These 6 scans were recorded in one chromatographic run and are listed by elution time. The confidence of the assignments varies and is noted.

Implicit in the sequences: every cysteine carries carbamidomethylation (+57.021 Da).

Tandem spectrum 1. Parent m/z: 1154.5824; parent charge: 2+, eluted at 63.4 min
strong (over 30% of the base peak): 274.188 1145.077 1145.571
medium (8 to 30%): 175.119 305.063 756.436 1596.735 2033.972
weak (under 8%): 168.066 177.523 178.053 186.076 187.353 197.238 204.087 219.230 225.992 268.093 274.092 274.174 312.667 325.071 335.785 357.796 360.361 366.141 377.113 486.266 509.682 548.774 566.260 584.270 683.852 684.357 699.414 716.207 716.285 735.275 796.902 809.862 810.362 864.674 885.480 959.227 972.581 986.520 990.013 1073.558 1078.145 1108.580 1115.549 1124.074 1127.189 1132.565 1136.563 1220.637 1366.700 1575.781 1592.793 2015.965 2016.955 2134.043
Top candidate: QAEVSSIPEHLTNCVRPDVR via the M+1 peak (90%)
Modifications: only the fixed ones; Molecular formula: C96H159N31O33S; Organism: Mus musculus
Ion assignments: y(1) at 175.119 | y(2) at 274.188 | y(4) at 486.266 | b(6)-H2O at 584.270 | y(11)^2 at 683.852 | y(11)^2+i at 684.357 | y(13)^2 at 796.902 | y(17)^2 at 990.013 | precursor-H2O^2 at 1145.077 | precursor-NH3^2 at 1145.571 | y(11) at 1366.700 | y(13)-NH3 at 1575.781 | y(13) at 1592.793 | b(18)-H2O at 2015.965 | b(18)-NH3 at 2016.955 | b(18) at 2033.972

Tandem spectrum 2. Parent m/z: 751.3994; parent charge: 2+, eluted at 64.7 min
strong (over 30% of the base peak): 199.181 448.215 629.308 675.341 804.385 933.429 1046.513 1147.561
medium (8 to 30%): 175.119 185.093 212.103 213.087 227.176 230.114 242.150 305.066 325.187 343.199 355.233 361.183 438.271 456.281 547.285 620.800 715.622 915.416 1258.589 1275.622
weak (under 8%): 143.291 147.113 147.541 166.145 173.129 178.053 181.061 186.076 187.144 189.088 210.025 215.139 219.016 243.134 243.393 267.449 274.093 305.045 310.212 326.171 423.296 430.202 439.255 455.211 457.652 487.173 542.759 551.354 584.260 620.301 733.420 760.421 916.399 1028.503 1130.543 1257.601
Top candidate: ILQTLEEQVSGER (99%)
Modifications: none; Molecular formula: C63H108N18O24; Organism: Mus musculus; Specificity: one end was not made by the enzyme
Ion assignments: y(1) at 175.119 | TL-CO internal at 187.144 | a(2) at 199.181 | QT-H2O internal at 212.103 | TL internal at 215.139 | b(2) at 227.176 | QT internal at 230.114 | LQ internal at 242.150 | LE internal at 243.134 | LQT-H2O internal at 325.187 | LQT internal at 343.199 | b(3) at 355.233 | y(3) at 361.183 | y(4)-H2O at 430.202 | b(4)-H2O at 438.271 | b(4)-NH3 at 439.255 | y(4) at 448.215 | b(4) at 456.281 | y(5) at 547.285 | b(5)-H2O at 551.354 | y(11)-H2O^2 at 629.308 | y(6) at 675.341 | y(7) at 804.385 | y(8)-H2O at 915.416 | y(8)-NH3 at 916.399 | y(8) at 933.429 | y(9)-H2O at 1028.503 | y(9) at 1046.513 | y(10)-NH3 at 1130.543 | y(10) at 1147.561 | y(11)-H2O at 1257.601 | y(11)-NH3 at 1258.589 | y(11) at 1275.622

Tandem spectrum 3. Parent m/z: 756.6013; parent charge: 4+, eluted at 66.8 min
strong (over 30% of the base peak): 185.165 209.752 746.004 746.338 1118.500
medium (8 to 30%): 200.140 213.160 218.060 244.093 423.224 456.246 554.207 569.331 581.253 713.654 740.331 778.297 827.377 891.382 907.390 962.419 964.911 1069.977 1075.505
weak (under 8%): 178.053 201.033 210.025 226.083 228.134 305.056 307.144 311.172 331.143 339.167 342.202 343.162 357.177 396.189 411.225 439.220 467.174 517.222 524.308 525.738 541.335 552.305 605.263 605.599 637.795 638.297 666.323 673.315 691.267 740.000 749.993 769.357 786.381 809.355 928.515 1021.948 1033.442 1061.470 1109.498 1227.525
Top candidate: LVENIGCPPLDCPESHQIALSHSCCK via the M+2 peak (99%)
Modifications: only the fixed ones; Molecular formula: C125H201N37O42S4; Organism: Mus musculus
Ion assignments: a(2) at 185.165 | NI-CO internal at 200.140 | b(2) at 213.160 | GC internal at 218.060 | EN-H2O internal at 226.083 | NI internal at 228.134 | EN internal at 244.093 | y(2) at 307.144 | IGC internal at 331.143 | ENI-H2O internal at 339.167 | b(3) at 342.202 | VEN internal at 343.162 | ENI internal at 357.177 | PPLD internal at 423.224 | b(4)-NH3 at 439.220 | b(4) at 456.246 | y(3) at 467.174 | a(5) at 541.335 | b(5)-NH3 at 552.305 | y(4) at 554.207 | b(5) at 569.331 | y(15)^3 at 605.263 | y(15)^3+i at 605.599 | y(5) at 691.267 | y(18)^3 at 713.654 | y(19)^3 at 746.004 | y(19)^3+i at 746.338 | b(7)-NH3 at 769.357 | y(6) at 778.297 | b(7) at 786.381 | y(14)^2 at 827.377 | y(7) at 891.382 | y(15)^2 at 907.390 | y(8) at 962.419 | y(16)^2 at 964.911 | y(18)-NH3^2 at 1061.470 | y(18)^2 at 1069.977 | y(9) at 1075.505 | y(19)-H2O^2 at 1109.498 | y(19)^2 at 1118.500

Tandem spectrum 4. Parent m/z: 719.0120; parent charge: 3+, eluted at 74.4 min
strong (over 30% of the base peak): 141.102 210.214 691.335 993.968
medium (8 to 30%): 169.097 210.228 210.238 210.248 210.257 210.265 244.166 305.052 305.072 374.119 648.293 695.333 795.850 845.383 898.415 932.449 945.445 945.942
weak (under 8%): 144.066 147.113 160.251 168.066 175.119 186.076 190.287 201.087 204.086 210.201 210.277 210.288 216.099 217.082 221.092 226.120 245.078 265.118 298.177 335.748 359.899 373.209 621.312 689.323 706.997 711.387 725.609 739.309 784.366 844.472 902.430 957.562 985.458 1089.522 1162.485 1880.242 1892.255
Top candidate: APPSIVLGQEQDNYGGGFQR + a sodium ion in place of a proton (+21.982 Da) (site open) (40%)
Ion assignments: a(2) at 141.102 | b(2) at 169.097 | y(1) at 175.119 | PSI internal at 298.177 | y(6) at 621.312 | y(19)^3 at 695.333 | y(13)^2 at 739.309 | y(7) at 784.366 | y(14)^2 at 795.850 | y(15)^2 at 845.383 | y(8) at 898.415 | y(17)^2 at 945.445 | y(17)^2+i at 945.942 | y(18)-NH3^2 at 985.458 | y(18)^2 at 993.968

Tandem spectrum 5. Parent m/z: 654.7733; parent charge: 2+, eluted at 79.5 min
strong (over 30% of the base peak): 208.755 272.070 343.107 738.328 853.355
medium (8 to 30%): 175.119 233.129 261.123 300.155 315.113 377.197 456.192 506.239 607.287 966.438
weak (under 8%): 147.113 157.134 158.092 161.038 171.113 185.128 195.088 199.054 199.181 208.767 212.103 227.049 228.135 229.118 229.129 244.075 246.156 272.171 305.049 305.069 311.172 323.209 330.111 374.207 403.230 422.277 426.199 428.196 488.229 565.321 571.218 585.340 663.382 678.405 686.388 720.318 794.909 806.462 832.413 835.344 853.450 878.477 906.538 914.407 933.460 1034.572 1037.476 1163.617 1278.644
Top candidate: CQ[Ammonia-loss]ALDMTEMAR (90%)
Modifications: ammonia loss on Q2; Molecular formula: C51H85N15O19S3; Organism: Mus musculus
Ion assignments: AL-CO internal at 157.134 | y(1)-NH3 at 158.092 | y(1) at 175.119 | AL internal at 185.128 | LD internal at 229.118 | y(2)-NH3 at 229.129 | a(2) at 244.075 | y(2) at 246.156 | b(2) at 272.070 | ALD internal at 300.155 | a(3) at 315.113 | b(3) at 343.107 | y(3) at 377.197 | a(4) at 428.196 | b(4) at 456.192 | y(4)-H2O at 488.229 | y(4) at 506.239 | b(5) at 571.218 | y(5) at 607.287 | y(6)-H2O at 720.318 | y(6) at 738.328 | y(7)-H2O at 835.344 | y(7) at 853.355 | y(8) at 966.438 | y(9) at 1037.476

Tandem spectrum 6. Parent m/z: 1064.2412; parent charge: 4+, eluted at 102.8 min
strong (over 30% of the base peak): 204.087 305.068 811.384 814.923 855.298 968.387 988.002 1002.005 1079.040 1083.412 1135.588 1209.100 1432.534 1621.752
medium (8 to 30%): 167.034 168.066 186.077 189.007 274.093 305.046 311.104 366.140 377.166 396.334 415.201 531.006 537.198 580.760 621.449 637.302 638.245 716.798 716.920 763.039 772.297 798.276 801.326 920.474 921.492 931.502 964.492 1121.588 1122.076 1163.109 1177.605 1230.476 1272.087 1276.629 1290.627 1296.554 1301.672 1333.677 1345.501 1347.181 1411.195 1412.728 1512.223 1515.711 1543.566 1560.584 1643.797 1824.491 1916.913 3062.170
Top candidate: TNTFRPTLPEEVSRPNYPGIM[Oxidation]YLQSDFDLGCTCDDK via the M+1 peak (98%)
Modifications: oxidation on M21; Molecular formula: C183H278N48O63S3; Organism: Mus musculus
Ion assignments: M[Oxidation]Y internal at 311.104 | y(3) at 377.166 | PGIM[Oxidation] internal at 415.201 | y(4) at 537.198 | y(5) at 638.245 | y(13)-NH3^2 at 772.297 | y(6) at 798.276 | b(14)^2 at 814.923 | y(7) at 855.298 | b(16)^2 at 920.474 | b(8) at 931.502 | y(8) at 968.387 | b(17)^2 at 1002.005 | b(19)^2 at 1079.040 | y(9) at 1083.412 | b(20)^2 at 1135.588 | b(21)^2 at 1209.100 | y(10) at 1230.476 | b(22)^2 at 1290.627 | y(11) at 1345.501 | b(23)^2 at 1347.181 | b(24)^2 at 1411.195 | y(12) at 1432.534 | b(26)^2 at 1512.223 | y(13)-NH3 at 1543.566 | y(13) at 1560.584

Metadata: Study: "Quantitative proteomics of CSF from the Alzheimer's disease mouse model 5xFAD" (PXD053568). Species sampled: Mus musculus. 5 µL CSF digested with LysC/trypsin in ammonium bicarbonate with deoxycholate, reduced and alkylated, STAGE-tip C18 desalting; EASY-nLC 1000, 120 min gradient, Q Exactive HF, DDA and DIA; label-free quantification. Experimental condition: material: cerebrospinal fluid. The peptides come from proteins digested with trypsin. The spectra come from Q Exactive HF, and fragmentation was by HCD.